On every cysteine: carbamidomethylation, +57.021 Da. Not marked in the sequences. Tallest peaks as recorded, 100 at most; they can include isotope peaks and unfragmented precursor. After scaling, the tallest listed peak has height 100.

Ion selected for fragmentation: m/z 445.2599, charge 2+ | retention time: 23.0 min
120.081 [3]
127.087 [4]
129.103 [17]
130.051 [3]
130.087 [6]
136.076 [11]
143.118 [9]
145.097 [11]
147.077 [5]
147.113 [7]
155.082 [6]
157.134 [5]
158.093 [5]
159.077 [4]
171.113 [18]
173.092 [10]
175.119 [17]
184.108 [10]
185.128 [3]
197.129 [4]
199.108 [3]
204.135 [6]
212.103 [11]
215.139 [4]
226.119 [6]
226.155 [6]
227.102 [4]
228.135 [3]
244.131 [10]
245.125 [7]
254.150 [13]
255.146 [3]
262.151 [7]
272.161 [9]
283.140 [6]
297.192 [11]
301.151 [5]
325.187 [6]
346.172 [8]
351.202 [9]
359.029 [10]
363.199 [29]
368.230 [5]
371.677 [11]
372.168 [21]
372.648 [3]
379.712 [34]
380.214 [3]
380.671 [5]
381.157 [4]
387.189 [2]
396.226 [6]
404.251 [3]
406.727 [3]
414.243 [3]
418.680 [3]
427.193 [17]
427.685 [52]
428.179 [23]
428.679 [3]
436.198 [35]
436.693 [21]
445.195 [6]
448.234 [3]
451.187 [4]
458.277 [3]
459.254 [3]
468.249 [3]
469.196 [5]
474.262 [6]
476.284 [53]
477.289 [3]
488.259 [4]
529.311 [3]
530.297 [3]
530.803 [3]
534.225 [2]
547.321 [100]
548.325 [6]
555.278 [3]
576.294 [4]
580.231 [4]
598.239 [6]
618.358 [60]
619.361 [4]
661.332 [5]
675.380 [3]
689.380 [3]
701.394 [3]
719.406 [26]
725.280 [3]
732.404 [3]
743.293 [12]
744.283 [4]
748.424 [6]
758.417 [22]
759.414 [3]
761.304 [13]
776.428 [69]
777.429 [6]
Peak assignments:
143.118 a2
145.097 int. TA-CO
155.082 int. TA-H2O
157.134 int. AL-CO
158.093 y1-NH3
159.077 int. GT
171.113 b2
173.092 int. TA
175.119 y1
185.128 int. AL
197.129 int. LT-H2O
215.139 int. LT
226.119 int. TAA-H2O
244.131 int. TAA
245.125 y2-NH3
254.150 b3-H2O
262.151 y2
272.161 b3
301.151 int. GTAA
325.187 b4-H2O
346.172 y3-NH3
351.202 y7-H2O++
363.199 y3
379.712 y8-H2O++
380.214 y8-H2O++ M+1
396.226 b5-H2O
458.277 y4-H2O
459.254 y4-NH3
476.284 y4
477.289 y4 M+1
529.311 y5-H2O
530.297 y5-NH3
547.321 y5
548.325 y5 M+1
618.358 y6
619.361 y6 M+1
701.394 y7-H2O
719.406 y7
758.417 y8-H2O
759.414 y8-H2O M+1
776.428 y8
777.429 y8 M+1
Possible identities:
* LGTAALTSR (prob. 99%)
Modified residues: none; Theoretical neutral mass: 888.5029 Da; Precursor mass error: +2.7 ppm; Explained intensity: 58%; Bond coverage: 8 of 8; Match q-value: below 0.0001; Observed mass: 888.505 Da

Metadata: The material is from Moorella thermoacetica ATCC 39073. Conditions of this sample: strain: ATCC 39073. The proteins were cleaved with trypsin. Setup: Orbitrap Fusion Lumos, HCD.